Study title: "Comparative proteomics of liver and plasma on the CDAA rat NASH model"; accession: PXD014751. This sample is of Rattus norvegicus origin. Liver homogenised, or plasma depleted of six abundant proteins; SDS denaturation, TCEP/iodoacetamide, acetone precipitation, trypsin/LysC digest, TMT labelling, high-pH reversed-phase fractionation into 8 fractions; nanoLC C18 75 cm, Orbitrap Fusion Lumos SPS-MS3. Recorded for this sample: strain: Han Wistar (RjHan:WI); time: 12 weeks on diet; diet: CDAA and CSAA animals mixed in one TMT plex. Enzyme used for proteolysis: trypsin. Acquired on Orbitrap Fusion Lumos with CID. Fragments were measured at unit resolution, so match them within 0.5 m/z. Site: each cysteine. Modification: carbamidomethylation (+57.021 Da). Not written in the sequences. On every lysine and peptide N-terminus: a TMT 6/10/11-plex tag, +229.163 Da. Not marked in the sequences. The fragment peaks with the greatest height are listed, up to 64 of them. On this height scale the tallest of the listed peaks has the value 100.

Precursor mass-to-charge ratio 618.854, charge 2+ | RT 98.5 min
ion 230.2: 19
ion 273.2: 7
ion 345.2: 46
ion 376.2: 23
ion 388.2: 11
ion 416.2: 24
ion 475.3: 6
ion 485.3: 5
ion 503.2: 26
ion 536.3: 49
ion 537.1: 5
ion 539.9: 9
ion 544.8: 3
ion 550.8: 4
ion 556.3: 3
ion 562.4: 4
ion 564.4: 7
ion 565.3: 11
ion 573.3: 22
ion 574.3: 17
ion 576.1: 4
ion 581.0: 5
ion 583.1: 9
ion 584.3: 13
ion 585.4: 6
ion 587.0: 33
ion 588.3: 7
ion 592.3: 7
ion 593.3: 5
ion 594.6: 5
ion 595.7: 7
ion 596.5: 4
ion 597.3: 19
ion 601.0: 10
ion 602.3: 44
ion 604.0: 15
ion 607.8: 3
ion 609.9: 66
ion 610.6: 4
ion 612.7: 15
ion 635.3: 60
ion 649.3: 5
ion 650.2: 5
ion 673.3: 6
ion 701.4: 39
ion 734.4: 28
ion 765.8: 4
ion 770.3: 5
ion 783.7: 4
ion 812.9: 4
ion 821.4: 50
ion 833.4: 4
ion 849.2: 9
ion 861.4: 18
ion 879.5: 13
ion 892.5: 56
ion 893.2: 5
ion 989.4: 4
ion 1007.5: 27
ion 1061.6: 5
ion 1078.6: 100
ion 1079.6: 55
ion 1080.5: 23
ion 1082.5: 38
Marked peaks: 376.2 y1 +K, 536.3 y2 +C, 635.3 y3 +V, 734.4 y4 +V, 821.4 y5 +S, 892.5 y6 +A, 345.2 b1 +D, 416.2 b2 +A, 503.2 b3 +S, 602.3 b4 +V, 701.4 b5 +V, 861.4 b6 +C, 485.3 b3-H2O, 584.3 b4-H2O, 388.2 a2, 475.3 a3, 673.3 a5, 833.4 a6, 609.9 parent-H2O++, 537.1 y2 iso1, 585.4 b4-H2O iso1
Match: DASVVCK (99%)
PTMs: only the fixed ones; Formula: C47[13C]8H95N11[15N]2O16S; Calculated mass: 1235.6950 Da; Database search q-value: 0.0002; Protein: Scavenger receptor cysteine-rich type 1 protein M130 (Cd163, A0A0G2JVY2); Organism: Rattus norvegicus; Precursor neutral mass: 1235.693 Da; Stretches of unproven order: none